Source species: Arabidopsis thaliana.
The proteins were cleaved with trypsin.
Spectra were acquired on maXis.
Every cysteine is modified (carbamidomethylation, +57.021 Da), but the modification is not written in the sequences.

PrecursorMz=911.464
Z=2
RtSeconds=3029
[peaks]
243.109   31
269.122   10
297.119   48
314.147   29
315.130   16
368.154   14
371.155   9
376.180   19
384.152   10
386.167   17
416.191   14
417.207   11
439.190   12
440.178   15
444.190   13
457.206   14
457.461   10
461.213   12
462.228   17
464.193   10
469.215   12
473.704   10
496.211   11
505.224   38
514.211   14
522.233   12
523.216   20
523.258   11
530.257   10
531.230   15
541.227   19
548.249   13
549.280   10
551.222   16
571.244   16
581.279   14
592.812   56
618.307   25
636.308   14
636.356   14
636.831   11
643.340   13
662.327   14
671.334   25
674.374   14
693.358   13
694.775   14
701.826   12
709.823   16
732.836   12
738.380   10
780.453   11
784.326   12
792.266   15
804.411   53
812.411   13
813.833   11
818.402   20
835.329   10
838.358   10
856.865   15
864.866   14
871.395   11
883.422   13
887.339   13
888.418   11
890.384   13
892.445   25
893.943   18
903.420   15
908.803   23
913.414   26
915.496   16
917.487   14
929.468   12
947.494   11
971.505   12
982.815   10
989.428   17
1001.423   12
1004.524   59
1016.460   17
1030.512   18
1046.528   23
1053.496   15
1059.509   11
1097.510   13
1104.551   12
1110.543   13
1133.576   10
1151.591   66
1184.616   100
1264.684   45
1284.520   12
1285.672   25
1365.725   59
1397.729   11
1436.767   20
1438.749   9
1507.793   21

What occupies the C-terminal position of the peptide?
Lysine, K.

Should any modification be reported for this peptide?
No, none to report.

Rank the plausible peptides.
ENAAATLFSLSVIDENK
Match confidence: 99%

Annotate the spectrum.
505.224 -> y4; 618.307 -> y5; 804.411 -> y7; 917.487 -> y8; 1004.524 -> y9; 1151.591 -> y10; 1264.684 -> y11; 1365.725 -> y12; 1436.767 -> y13; 1507.793 -> y14; 315.130 -> b3; 386.167 -> b4; 457.206 -> b5; 671.334 -> b7; 818.402 -> b8; 1133.576 -> y10-H2O; 297.119 -> b3-H2O; 368.154 -> b4-H2O; 439.190 -> b5-H2O; 440.178 -> b5-NH3; 541.227 -> b6-NH3; 888.418 -> b9-NH3; 643.340 -> a7
Looks chimeric with: GNAAFSSGDFDSAVNHFTDAINLTPTNHVLFSNR, charge 4, m/z 909.93; its peaks: 243.109 -> b3; 314.147 -> b4; 461.213 -> b5; 523.258 -> y4; 548.249 -> b6; 1184.616 -> y10